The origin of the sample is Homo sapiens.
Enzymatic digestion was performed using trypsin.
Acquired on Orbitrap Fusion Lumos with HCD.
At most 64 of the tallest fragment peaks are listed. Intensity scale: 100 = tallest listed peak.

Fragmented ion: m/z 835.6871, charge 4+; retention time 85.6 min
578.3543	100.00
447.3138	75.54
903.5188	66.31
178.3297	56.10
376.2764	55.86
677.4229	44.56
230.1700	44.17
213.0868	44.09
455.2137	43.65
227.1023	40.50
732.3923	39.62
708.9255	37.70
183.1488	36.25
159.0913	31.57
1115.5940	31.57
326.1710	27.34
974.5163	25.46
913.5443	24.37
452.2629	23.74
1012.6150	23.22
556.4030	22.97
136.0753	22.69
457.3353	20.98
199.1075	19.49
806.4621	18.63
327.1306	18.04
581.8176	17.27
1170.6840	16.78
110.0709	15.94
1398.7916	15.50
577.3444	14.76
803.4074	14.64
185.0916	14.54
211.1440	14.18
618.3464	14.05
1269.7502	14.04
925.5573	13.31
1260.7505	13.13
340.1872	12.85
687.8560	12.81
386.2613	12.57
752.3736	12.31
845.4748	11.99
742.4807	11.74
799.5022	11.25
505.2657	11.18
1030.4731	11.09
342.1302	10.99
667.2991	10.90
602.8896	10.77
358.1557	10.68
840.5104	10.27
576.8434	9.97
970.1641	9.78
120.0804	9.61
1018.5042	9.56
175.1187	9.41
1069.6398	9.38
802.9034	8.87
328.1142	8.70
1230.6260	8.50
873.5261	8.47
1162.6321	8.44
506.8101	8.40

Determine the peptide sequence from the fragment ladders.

Taking the precursor at m/z 835.6871 with its charge of 4+, we get a neutral mass of 3338.719 Da.

y ladder (C-terminus first), start = water + proton (19.018):
y1 376.2764: +357.2586 = K(+229.16)
y2 447.3138: +71.0374 = A
y3 578.3543: +131.0405 = M
y4 677.4229: +99.0686 = V
y5 806.4621: +129.0392 = E
y6 903.5188: +97.0567 = P
y8 1115.5940: +212.0752 = tentatively D + P, order unknown
y9 1230.6260: +115.0320 = D
Remainder from the last y ion to MH+: 2109.10 = an open gap

b-ion series, N-terminus onward, starting at 1.007 (a proton):
b2 457.3353: +456.3280 = tentatively K(+229.16) + V, order unknown
b3 556.4030: +99.0677 = V
b4 742.4807: +186.0777 = W
b5 799.5022: +57.0215 = G
b6 913.5443: +114.0421 = N
b7 1012.6150: +99.0707 = V
b8 1069.6398: +57.0248 = G
b9 1170.6840: +101.0442 = T
b10 1269.7502: +99.0662 = V
b11 1398.7916: +129.0414 = E

From b 1398.7916, y 1230.6260 and the neutral mass: 711.32 = an open gap

Sequence with mass gaps: <gap 456.3280>VWGNVGTVE<gap 711.32>D<gap 212.0752>PEVMAK(tmt).

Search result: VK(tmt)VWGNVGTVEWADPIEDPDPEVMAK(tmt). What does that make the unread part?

- VK(tmt): calculated 456.326, observed 456.3280
- WADPIE: calculated 711.323, observed 711.32
- PD: calculated 212.080, observed 212.0752
The whole peptide comes to 3338.726 Da, against 3338.719 measured.

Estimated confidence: high
Assigned peaks:
376.2764,y1+
447.3138,y2+
578.3543,y3+
677.4229,y4+
806.4621,y5+
903.5188,y6+
452.2629,y6++
1115.5940,y8+
1230.6260,y9+
457.3353,b2+
556.4030,b3+
742.4807,b4+
799.5022,b5+
913.5443,b6+
1012.6150,b7+
506.8101,b7++
1069.6398,b8+
1170.6840,b9+
1269.7502,b10+
1398.7916,b11+
576.8434,b9-H2O++
183.1488,internal PI-CO
185.0916,internal DP-CO
199.1075,internal PE-CO
211.1440,internal PI
213.0868,internal DP
227.1023,internal PE
326.1710,internal DPI
328.1142,internal DPD
340.1872,internal PIE
342.1302,internal EDP
455.2137,internal DPIE
667.2991,internal PIEDPD
159.0913,imm(W)
230.1700,cleaved tag